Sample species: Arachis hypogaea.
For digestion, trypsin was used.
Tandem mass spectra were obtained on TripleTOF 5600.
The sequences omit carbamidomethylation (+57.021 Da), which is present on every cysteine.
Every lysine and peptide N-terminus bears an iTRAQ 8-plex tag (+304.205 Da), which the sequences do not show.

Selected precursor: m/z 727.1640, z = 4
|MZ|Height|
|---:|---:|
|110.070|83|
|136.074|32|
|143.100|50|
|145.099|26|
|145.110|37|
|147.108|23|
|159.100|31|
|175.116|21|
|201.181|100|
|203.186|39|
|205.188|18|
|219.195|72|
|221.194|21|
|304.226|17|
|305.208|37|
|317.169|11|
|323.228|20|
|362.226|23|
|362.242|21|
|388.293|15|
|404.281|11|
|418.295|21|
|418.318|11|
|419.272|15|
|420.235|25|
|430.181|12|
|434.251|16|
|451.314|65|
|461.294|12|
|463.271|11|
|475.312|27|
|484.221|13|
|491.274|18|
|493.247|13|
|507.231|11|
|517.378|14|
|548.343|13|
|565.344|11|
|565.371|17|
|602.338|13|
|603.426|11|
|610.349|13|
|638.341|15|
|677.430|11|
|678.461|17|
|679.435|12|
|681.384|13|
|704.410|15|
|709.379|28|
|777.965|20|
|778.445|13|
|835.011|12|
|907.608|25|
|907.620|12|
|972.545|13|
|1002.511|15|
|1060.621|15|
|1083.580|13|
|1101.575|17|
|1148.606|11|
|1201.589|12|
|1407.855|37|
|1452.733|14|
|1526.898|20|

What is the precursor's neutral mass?
2904.627 Da [(m/z − 1.00728) × 4].

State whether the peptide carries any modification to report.
No modification to report.

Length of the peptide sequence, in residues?
A total of 17 residues.

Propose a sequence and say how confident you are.
GIKPSTTNFLHEYMINK, confident, 99%

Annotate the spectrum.
mz,ion
110.07,Imm-H
136.07,Imm-Y
451.31,y1
475.31,b2
548.34,y2-NH3
565.37,y2
777.97,b9²⁺
907.62,b3
972.55,y5
1083.58,y6-H2O
1101.58,y6
1407.86,b8

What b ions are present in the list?
b2, b3, b8 and b9.